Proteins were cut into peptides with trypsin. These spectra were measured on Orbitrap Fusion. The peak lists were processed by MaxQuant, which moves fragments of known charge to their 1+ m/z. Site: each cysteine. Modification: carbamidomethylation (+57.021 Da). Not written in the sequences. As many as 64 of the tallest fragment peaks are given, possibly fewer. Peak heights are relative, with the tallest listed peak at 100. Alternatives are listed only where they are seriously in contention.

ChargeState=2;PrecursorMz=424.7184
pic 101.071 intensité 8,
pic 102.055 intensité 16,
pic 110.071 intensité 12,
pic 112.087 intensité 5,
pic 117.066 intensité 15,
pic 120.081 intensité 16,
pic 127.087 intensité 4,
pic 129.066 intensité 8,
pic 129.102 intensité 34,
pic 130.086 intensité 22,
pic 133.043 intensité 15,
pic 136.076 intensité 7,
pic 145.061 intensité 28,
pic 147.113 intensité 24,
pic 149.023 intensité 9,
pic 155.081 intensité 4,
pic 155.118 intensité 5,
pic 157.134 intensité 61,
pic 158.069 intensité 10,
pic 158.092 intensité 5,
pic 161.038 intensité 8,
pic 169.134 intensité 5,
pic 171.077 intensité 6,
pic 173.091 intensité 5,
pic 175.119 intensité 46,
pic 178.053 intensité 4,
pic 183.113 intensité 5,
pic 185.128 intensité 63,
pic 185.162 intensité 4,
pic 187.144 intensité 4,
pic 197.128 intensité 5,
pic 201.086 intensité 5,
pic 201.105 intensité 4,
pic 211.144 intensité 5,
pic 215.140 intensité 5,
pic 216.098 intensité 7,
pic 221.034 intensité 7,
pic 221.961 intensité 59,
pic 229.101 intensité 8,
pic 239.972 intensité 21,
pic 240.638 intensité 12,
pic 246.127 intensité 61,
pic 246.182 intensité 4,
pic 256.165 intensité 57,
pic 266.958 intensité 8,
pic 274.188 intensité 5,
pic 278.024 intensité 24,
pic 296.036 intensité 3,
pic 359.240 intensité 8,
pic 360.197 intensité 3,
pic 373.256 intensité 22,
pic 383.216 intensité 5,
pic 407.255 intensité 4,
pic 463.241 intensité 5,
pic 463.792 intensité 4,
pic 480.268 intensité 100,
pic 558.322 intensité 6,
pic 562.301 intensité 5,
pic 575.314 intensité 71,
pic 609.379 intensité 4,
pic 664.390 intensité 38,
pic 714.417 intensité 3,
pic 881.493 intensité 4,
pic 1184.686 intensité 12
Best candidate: CISELAR
Match confidence: more likely than not, 75%
Alternatives: none of these - less likely, 25%
Observed mass: 847.422 Da
Annotated peaks:
pic 101.071 intensité 8 <?>,
pic 102.055 intensité 16 <immonium E>,
pic 110.071 intensité 12 <?>,
pic 112.087 intensité 5 <immonium R-NH3>,
pic 117.066 intensité 15 <?>,
pic 120.081 intensité 16 <?>,
pic 127.087 intensité 4 <?>,
pic 129.066 intensité 8 <?>,
pic 129.102 intensité 34 <?>,
pic 130.086 intensité 22 <?>,
pic 133.043 intensité 15 <a1+>,
pic 136.076 intensité 7 <?>,
pic 145.061 intensité 28 <?>,
pic 147.113 intensité 24 <?>,
pic 149.023 intensité 9 <?>,
pic 155.081 intensité 4 <?>,
pic 155.118 intensité 5 <?>,
pic 157.134 intensité 61 <?>,
pic 158.069 intensité 10 <?>,
pic 158.092 intensité 5 <y1-NH3+>,
pic 161.038 intensité 8 <?>,
pic 169.134 intensité 5 <?>,
pic 171.077 intensité 6 <?>,
pic 173.091 intensité 5 <?>,
pic 175.119 intensité 46 <y1+>,
pic 178.053 intensité 4 <?>,
pic 183.113 intensité 5 <?>,
pic 185.128 intensité 63 <?>,
pic 185.162 intensité 4 <?>,
pic 187.144 intensité 4 <?>,
pic 197.128 intensité 5 <?>,
pic 201.086 intensité 5 <?>,
pic 201.105 intensité 4 <?>,
pic 211.144 intensité 5 <?>,
pic 215.140 intensité 5 <?>,
pic 216.098 intensité 7 <?>,
pic 221.034 intensité 7 <?>,
pic 221.961 intensité 59 <?>,
pic 229.101 intensité 8 <?>,
pic 239.972 intensité 21 <?>,
pic 240.638 intensité 12 <?>,
pic 246.127 intensité 61 <a2+>,
pic 246.182 intensité 4 <?>,
pic 256.165 intensité 57 <?>,
pic 266.958 intensité 8 <?>,
pic 274.188 intensité 5 <?>,
pic 278.024 intensité 24 <?>,
pic 296.036 intensité 3 <?>,
pic 359.240 intensité 8 <y3+>,
pic 360.197 intensité 3 <?>,
pic 373.256 intensité 22 <?>,
pic 383.216 intensité 5 <?>,
pic 407.255 intensité 4 <?>,
pic 463.241 intensité 5 <?>,
pic 463.792 intensité 4 <?>,
pic 480.268 intensité 100 <?>,
pic 558.322 intensité 6 <?>,
pic 562.301 intensité 5 <?>,
pic 575.314 intensité 71 <y5+>,
pic 609.379 intensité 4 <?>,
pic 664.390 intensité 38 <?>,
pic 714.417 intensité 3 <?>,
pic 881.493 intensité 4 <?>,
pic 1184.686 intensité 12 <?>